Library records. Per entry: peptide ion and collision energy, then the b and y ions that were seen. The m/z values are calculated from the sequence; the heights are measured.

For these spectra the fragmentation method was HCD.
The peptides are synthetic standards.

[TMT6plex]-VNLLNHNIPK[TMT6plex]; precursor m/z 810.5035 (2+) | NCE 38
329.239: 130 (b1)
376.276: 260 (y1)
443.282: 200 (b2)
473.328: 1000 (y2)
517.801: 80 (b7^2)
556.366: 230 (b3)
586.413: 80 (y3)
669.450: 160 (b4)
700.456: 60 (y4)
783.493: 180 (b5)
951.557: 60 (y6)
1034.594: 200 (b7)
1147.678: 150 (b8)

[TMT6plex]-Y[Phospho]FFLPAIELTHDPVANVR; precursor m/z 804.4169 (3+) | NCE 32
175.119: 110 (y1)
454.241: 200 (y8^2)
459.267: 50 (y4)
473.200: 70 (b1)
504.765: 100 (y9^2)
561.307: 70 (y10^2)
620.268: 40 (b2)
625.828: 40 (y11^2)
655.389: 1000 (y6)
766.415: 110 (y14^2)
767.337: 190 (b3)
770.416: 350 (y7)
821.418: 60 (b11^2)
878.931: 280 (b12^2)
880.421: 870 (b4)
907.474: 330 (y8)
1008.522: 200 (y9)
1048.511: 270 (b6)
1121.606: 100 (y10)
1161.595: 80 (b7)
1250.649: 90 (y11)
1290.637: 100 (b8)
1403.721: 40 (b9)
1531.823: 40 (y14)

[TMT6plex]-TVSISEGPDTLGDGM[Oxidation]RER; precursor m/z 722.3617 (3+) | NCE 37
175.119: 656 (y1)
230.635: 156 (y3^2)
304.162: 188 (y2)
331.218: 531 (b1)
332.663: 688 (y5^2)
418.688: 31 (y7^2)
430.286: 500 (b2)
460.263: 62 (y3)
475.230: 31 (y8^2)
517.318: 1000 (b3)
525.753: 375 (y9^2)
630.402: 781 (b4)
660.304: 156 (y12^2)
664.320: 94 (y5)
717.434: 656 (b5)
846.477: 719 (b6)
903.498: 625 (b7)
995.983: 31 (b17^2)
1115.578: 375 (b9)
1216.626: 62 (b10)
1501.758: 125 (b13)

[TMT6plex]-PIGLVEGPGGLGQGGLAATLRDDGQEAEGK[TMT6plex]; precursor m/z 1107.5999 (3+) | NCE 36
327.223: 48 (b1)
376.276: 286 (y1)
433.297: 714 (y2)
440.307: 571 (b2)
497.328: 571 (b3)
562.340: 190 (y3)
610.413: 905 (b4)
633.377: 381 (y4)
709.481: 762 (b5)
762.419: 143 (y5)
774.397: 48 (y12^2)
809.915: 48 (y13^2)
838.524: 905 (b6)
845.434: 48 (y14^2)
890.478: 48 (y6)
895.545: 428 (b7)
930.487: 95 (y16^2)
947.500: 1000 (y7)
958.997: 95 (y17^2)
1023.027: 48 (y18^2)
1049.619: 95 (b9)
1051.537: 143 (y19^2)
1062.526: 286 (y8)
1072.623: 48 (b21^2)
1130.137: 143 (b22^2)
1136.590: 95 (y21^2)
1165.101: 48 (y22^2)
1177.553: 143 (y9)
1187.650: 524 (b23^2)
1213.627: 333 (y23^2)
1219.725: 143 (b11)
1242.138: 619 (y24^2)
1276.746: 48 (b12)
1306.659: 286 (y25^2)
1344.711: 95 (b26^2)
1356.193: 190 (y26^2)
1404.805: 95 (b13)
1412.736: 48 (y27^2)
1441.246: 190 (y28^2)
1444.751: 95 (b28^2)
1547.786: 95 (y12)

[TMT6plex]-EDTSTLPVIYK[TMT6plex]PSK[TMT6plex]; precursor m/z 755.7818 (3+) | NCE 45
359.213: 220 (b1)
376.276: 340 (y1)
459.313: 40 (y4^2)
463.308: 170 (y2)
474.240: 590 (b2)
540.845: 40 (y5^2)
560.361: 1000 (y3)
575.287: 210 (b3)
597.387: 30 (y6^2)
662.319: 370 (b4)
695.447: 30 (y8^2)
763.367: 630 (b5)
876.451: 420 (b6)
917.618: 90 (y4)
973.504: 60 (b7)
1072.572: 100 (b8)
1080.682: 50 (y5)
1185.656: 30 (b9)
1193.766: 20 (y6)
1389.887: 20 (y8)